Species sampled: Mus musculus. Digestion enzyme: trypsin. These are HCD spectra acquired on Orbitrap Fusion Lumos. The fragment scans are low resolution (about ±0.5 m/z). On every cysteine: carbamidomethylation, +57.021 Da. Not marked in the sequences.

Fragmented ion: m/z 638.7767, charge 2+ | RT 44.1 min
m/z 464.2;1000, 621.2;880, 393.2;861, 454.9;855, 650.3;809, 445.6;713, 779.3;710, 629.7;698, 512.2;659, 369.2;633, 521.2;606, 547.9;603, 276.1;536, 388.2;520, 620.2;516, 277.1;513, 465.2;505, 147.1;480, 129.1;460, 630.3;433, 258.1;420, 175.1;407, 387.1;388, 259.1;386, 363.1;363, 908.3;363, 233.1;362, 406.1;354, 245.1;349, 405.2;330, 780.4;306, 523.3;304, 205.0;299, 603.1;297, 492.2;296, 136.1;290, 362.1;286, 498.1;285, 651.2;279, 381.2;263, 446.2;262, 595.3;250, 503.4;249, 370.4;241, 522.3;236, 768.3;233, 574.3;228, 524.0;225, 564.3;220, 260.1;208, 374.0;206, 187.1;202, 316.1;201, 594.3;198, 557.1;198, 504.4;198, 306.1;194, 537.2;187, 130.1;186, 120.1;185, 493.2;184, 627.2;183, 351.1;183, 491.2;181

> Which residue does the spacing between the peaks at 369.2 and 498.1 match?
Observed difference: 128.9. Matching residue: glutamate (E). Residue mass: 129.0.

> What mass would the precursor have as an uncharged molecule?
Neutral mass: 1275.539 Da; formula: (m/z − 1.00728) × 2.

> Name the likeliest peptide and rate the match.
#1 [Gln->pyro-Glu]-QAADEEEKSMR (firm, 99%)

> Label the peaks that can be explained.
393.2 [y3+], 454.9 [y7++], 650.3 [y5+], 779.3 [y6+], 629.7 [prec-H2O++], 512.2 [y8++], 369.2 [b4+], 521.2 [y4+], 547.9 [y9++], 175.1 [y1+], 908.3 [y7+], 780.4 [y6+ 13C], 498.1 [b5+], 651.2 [y5+ 13C], 522.3 [y4+ 13C], 306.1 [y2+], 627.2 [b6+], 351.1 [b4-H2O+]

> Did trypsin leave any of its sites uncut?
Missed sites: 1, after K8.

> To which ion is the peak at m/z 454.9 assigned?
Peak at m/z 454.9, assigned y7++: the last 7 residues (EEEKSMR), charge 2+.

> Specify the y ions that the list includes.
y1, y2, y3, y4, y5, y6, y7, y8 and y9.

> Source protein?
Protein PRRC2A (Prrc2a, Q7TSC1), residues 812 to 822.